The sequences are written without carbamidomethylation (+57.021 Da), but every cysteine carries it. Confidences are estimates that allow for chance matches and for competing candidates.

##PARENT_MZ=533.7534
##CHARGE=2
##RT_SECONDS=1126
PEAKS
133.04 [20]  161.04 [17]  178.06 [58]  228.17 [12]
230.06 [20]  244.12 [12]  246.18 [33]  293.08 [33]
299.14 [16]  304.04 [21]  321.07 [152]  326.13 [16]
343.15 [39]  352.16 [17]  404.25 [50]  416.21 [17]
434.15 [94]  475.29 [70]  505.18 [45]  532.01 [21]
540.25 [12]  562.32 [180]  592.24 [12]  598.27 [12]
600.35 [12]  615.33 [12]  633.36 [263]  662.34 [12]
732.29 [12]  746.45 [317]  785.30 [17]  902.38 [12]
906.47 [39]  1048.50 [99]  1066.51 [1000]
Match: CCLASASAVK
Certainty: almost certain, 99%
PTMs: only the fixed ones
Precursor error: -2.3 ppm
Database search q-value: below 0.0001
Residues the ladder does not order: S7-A8, V9-K10
Interpreted peaks: p = 1066.51; y8 = 746.45; y7 = 633.36; y6 = 562.32; b2 = 321.07; b3 = 434.15; y5 = 475.29; y4 = 404.25; b4 = 505.18; y9 = 906.47; y2 = 246.18; a2 = 293.08; a1 = 133.04; y2-H2O = 228.17; b5 = 592.24; b7-H2O = 732.29; b9-H2O = 902.38

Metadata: The proteins underwent trypsin digestion.